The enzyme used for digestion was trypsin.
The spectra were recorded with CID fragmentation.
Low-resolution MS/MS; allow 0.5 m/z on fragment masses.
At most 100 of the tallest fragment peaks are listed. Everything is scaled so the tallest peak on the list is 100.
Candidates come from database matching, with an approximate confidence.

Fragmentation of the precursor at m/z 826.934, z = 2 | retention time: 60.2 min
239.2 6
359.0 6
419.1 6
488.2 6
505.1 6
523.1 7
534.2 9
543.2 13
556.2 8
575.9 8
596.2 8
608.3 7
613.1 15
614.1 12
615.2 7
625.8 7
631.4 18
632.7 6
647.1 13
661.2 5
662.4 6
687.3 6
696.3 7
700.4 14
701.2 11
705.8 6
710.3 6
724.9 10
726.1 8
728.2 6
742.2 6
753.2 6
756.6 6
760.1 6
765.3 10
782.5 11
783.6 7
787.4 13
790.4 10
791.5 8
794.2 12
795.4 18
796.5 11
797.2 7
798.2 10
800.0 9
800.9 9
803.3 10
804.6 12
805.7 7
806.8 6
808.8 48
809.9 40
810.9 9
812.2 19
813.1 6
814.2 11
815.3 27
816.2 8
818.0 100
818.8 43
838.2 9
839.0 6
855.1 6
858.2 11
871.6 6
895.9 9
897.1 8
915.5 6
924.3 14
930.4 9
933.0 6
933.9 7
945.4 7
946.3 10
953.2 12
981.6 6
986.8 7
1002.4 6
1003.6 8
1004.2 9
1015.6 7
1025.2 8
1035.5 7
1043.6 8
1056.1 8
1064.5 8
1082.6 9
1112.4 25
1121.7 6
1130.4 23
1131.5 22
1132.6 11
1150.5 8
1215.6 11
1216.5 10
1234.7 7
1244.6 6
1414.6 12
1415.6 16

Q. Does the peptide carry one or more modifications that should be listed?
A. No, there is none to report.

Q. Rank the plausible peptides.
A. HTGNISLDDVIEIAR
Probability correct: 0.99

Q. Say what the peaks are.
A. 359.0 -> y(3), 488.2 -> y(4), 505.1 -> b(5)-H2O, 523.1 -> b(5), 700.4 -> y(6), 815.3 -> y(7), 816.2 -> y(7) 13C, 818.0 -> parent-H2O^2, 838.2 -> b(8), 839.0 -> b(8) 13C, 930.4 -> y(8), 953.2 -> b(9), 1035.5 -> b(10)-NH3, 1043.6 -> y(9), 1112.4 -> y(10)-H2O, 1130.4 -> y(10), 1414.6 -> y(13)